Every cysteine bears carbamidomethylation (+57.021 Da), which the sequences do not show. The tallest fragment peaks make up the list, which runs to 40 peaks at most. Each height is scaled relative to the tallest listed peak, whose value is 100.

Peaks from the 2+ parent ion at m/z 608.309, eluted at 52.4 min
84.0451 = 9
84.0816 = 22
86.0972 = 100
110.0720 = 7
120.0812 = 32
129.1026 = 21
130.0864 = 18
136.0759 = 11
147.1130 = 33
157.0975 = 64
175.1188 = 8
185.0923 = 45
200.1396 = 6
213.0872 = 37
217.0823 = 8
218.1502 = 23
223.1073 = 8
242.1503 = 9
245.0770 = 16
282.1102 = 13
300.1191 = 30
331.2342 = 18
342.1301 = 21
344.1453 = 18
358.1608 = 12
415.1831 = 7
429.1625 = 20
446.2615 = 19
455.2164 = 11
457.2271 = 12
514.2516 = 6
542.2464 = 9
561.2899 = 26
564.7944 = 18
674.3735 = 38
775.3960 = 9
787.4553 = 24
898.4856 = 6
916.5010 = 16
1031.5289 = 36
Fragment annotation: 84.0451 = imm(E-H2O), 84.0816 = imm(K-NH3), 86.0972 = imm(L/I), 129.1026 = y1-H2O, 130.0864 = y1-NH3, 147.1130 = y1, 157.0975 = a2, 185.0923 = b2, 200.1396 = y2-H2O, 213.0872 = internal PD, 217.0823 = internal DE-CO, 218.1502 = y2, 245.0770 = internal DE, 282.1102 = b3-H2O, 300.1191 = b3, 331.2342 = y3, 342.1301 = internal PDE, 344.1453 = internal IDD, 358.1608 = internal DEL, 415.1831 = internal DDLA, 429.1625 = b4, 446.2615 = y4, 455.2164 = internal PDEL, 457.2271 = internal LIDD, 514.2516 = a5, 542.2464 = b5, 561.2899 = y5, 564.7944 = y10(2+), 674.3735 = y6, 787.4553 = y7, 898.4856 = y8-H2O, 916.5010 = y8, 1031.5289 = y9
Call: SPDELIDDLAK - high
Matched intensity: 90%; Bonds covered: 10 of 10; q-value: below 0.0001

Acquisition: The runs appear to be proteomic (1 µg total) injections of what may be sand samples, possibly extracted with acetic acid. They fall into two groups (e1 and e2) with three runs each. Digestion of the proteins employed trypsin. The peptide ions were fragmented by HCD.